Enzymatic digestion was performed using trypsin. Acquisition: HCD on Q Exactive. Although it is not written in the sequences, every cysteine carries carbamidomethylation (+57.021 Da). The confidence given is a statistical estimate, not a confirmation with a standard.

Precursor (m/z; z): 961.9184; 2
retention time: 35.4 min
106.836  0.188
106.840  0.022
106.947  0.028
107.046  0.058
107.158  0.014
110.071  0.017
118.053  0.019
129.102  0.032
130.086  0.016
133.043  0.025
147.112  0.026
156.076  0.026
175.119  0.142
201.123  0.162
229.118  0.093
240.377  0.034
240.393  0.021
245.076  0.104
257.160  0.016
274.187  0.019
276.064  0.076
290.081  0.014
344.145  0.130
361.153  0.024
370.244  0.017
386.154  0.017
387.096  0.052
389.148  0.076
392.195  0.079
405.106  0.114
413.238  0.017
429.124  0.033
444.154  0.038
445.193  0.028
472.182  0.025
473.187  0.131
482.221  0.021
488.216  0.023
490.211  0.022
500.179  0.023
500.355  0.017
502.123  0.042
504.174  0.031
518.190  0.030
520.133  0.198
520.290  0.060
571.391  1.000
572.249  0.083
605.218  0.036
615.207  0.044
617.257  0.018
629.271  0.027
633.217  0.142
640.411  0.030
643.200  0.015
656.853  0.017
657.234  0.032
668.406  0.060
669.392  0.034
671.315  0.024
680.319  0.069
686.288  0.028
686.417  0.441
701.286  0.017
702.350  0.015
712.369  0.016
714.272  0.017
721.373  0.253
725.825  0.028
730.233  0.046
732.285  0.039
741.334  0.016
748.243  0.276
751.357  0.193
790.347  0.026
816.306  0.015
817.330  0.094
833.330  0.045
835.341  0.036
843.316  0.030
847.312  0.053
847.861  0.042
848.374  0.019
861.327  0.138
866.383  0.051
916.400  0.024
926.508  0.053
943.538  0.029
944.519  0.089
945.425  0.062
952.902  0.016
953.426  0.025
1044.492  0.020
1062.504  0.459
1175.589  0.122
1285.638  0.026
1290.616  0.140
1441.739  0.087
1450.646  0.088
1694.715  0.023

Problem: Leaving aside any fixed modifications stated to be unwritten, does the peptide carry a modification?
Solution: None to report.

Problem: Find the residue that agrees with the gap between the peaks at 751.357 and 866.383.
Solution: Between the peaks lies a gap of 115.026, matching aspartate (D), for which the residue mass is 115.027.

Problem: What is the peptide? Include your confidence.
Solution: DIDECDIVPDACKGGMK (secure)

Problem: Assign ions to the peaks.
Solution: 129.102 y1-H2O+, 130.086 y1-NH3+, 133.043 imm(C(cam)), 147.112 y1+, 201.123 a2+, 229.118 b2+, 344.145 b3+, 387.096 internal DEC-H2O, 389.148 internal CDI, 392.195 y4+, 405.106 internal DEC, 444.154 internal PDAC, 445.193 a4+, 473.187 b4+, 482.221 y9++, 488.216 internal CDIV, 518.190 internal IDEC, 520.133 internal DECD, 520.290 y5+, 572.249 internal PDACK, 605.218 a5+, 615.207 b5-H2O+, 629.271 internal PDACKG, 633.217 b5+, 680.319 y6+, 725.825 y13++, 730.233 b6-H2O+, 748.243 b6+, 751.357 y7+, 790.347 y14++, 833.330 a7+, 843.316 b7-H2O+, 847.861 y15++, 848.374 y8-H2O+, 861.327 b7+, 866.383 y8+, 945.425 y9-H2O+, 952.902 p-H2O++, 1044.492 y10-H2O+, 1062.504 y10+, 1175.589 y11+, 1290.616 y12+, 1450.646 y13+, 1694.715 y15+

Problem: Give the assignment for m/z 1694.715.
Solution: Identity of m/z 1694.715: y15+ - the last 15 residues (DECDIVPDACKGGMK), charge 1+.

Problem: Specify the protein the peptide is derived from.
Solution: EGF-containing fibulin-like extracellular matrix protein 1 (EFEMP1, Q12805), residues 44 to 60.

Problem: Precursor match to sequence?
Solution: Error +0.1 ppm vs. calculated m/z 961.9183.